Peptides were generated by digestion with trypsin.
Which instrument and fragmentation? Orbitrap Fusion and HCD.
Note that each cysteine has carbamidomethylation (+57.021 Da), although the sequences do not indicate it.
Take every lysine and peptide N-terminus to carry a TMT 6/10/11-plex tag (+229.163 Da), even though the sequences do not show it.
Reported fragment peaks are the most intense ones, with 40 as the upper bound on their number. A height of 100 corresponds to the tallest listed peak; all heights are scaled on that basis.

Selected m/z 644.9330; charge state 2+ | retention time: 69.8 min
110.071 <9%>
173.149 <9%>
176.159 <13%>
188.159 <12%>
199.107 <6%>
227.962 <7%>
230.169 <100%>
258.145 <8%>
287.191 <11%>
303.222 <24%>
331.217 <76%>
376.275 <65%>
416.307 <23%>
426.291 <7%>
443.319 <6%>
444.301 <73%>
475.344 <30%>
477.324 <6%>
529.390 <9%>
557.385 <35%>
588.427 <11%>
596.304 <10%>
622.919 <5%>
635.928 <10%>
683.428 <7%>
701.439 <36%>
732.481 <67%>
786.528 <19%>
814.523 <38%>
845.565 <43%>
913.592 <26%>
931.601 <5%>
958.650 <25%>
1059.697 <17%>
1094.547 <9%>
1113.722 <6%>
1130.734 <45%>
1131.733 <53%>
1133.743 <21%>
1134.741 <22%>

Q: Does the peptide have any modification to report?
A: None to report.

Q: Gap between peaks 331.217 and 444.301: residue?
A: Spacing 113.084 -> leucine or isoleucine (L/I), residue mass 113.084.

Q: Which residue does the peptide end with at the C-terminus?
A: K = lysine.

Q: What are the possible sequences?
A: TIISGLVK
Match confidence: very strong, 99%

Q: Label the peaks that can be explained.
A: 230.169 is whole tag, 258.145 is internal ISG, 303.222 is a1, 331.217 is b1, 376.275 is y1, 416.307 is a2, 426.291 is b2-18, 444.301 is b2, 475.344 is y2, 529.390 is a3, 557.385 is b3, 588.427 is y3, 635.928 is prec-18^2, 683.428 is b5-18, 701.439 is b5, 732.481 is y5, 786.528 is a6, 814.523 is b6, 845.565 is y6, 913.592 is b7, 958.650 is y7

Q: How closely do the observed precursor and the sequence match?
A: -1.3 ppm, based on a calculated m/z of 644.9339.